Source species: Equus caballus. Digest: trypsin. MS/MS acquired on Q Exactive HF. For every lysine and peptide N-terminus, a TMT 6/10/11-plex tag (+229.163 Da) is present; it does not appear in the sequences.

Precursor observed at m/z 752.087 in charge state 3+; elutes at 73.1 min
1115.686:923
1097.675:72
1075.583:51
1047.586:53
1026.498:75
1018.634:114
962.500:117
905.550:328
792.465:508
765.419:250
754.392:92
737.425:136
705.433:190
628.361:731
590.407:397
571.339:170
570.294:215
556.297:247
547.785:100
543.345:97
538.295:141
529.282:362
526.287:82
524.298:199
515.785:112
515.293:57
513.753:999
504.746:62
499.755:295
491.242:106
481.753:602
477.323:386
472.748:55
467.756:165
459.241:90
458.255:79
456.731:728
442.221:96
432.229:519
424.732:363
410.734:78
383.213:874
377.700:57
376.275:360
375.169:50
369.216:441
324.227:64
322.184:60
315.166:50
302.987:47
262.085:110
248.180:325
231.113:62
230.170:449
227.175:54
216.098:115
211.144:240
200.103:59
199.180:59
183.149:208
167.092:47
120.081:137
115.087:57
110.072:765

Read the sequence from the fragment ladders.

Precursor m/z 752.087 at 3+ works out to 2253.239 Da neutral mass.

Here is the y series, read from the C-terminus and starting from water plus a proton (19.018):
y1 376.275: +357.257 = K(+229.16)
y2 477.323: +101.048 = T
y3 590.407: +113.084 = L/I
y4 705.433: +115.026 = D
y5 792.465: +87.032 = S
y6 905.550: +113.085 = L/I
y7 1018.634: +113.084 = L/I
y8 1115.686: +97.052 = P
From the last y ion to the intact peptide (MH+): 1138.56 = an unresolved gap

b ladder as read from the N-terminus, with a proton (1.007) as the base:
b? 458.255: +457.248 = possibly M + P, or N + N, after taking off the terminal +229.16
b? 571.339: +113.084 = L/I
b? 628.361: +57.022 = G
b? 765.419: +137.058 = H
b? 1026.498: +261.079 = possibly M(+15.99) + N

From b 1026.498, y 1115.686 and the neutral mass: 113.07 = L/I

Putting the steps together: [457.248]LGH[261.079]LPLLSDLTK. This is not a full sequence. Mass does not tell L from I, so L stands for either.

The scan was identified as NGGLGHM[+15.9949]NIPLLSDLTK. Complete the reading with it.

457.248: [+229.1629]-NGG, 457.249 by calculation
261.079: M[+15.9949]N, 261.078 by calculation
Whole peptide: calculated 2253.256 Da, measured 2253.239.

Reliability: secure
Peak labels:
* 376.275 = y1
* 477.323 = y2
* 590.407 = y3
* 705.433 = y4
* 792.465 = y5
* 905.550 = y6
* 1018.634 = y7
* 1115.686 = y8
* 458.255 = b3
* 571.339 = b4
* 628.361 = b5
* 765.419 = b6
* 383.213 = b6(2+)
* 456.731 = b7(2+)
* 1026.498 = b8
* 513.753 = b8(2+)
* 570.294 = b9(2+)
* 1097.675 = y8-18
* 962.500 = b8-64
* 504.746 = b8-18(2+)
* 1075.583 = b9-64
* 543.345 = a4
* 737.425 = a6
* 183.149 = internal IP-28
* 199.180 = internal LL-28
* 211.144 = internal IP
* 227.175 = internal LL
* 262.085 = internal M[+15.9949]N
* 324.227 = internal IPL
* 375.169 = internal M[+15.9949]NI
* 526.287 = internal PLLSD
* 110.072 = immonium H
* 230.170 = cleaved tag